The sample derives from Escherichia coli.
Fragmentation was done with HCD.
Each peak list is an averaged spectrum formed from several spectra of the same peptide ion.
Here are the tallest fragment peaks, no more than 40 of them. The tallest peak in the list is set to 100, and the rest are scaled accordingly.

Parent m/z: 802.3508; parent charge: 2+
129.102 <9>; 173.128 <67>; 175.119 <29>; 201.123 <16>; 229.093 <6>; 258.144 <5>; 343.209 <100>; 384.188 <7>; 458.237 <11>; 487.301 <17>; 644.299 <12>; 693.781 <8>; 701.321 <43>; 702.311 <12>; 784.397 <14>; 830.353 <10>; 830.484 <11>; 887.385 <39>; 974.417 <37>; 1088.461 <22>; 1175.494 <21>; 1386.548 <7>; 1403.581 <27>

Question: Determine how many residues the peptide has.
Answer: Residues: 17.

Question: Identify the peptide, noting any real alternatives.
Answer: SIGGNSNSGEGGEDPAR
Match probability: 99%

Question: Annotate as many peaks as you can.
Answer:
175.119 → y1
343.209 → y3
458.237 → y4
644.299 → y6
701.321 → y7
887.385 → y9
974.417 → y10
1088.461 → y11
1175.494 → y12
1403.581 → y15
201.123 → b2
258.144 → b3
1386.548 → y15-NH3
693.781 → y15-NH3²⁺
173.128 → a2
229.093 → int. GGN

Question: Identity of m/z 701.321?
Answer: The peak at m/z 701.321 is y7: the last 7 residues (GGEDPAR), charge 1+.

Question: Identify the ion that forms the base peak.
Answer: m/z 343.209 = y3; the last 3 residues (PAR), charge 1+.

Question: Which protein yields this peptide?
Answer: Glutamate synthase [NADPH] large chain (gltB, P09831), residues 882 to 898.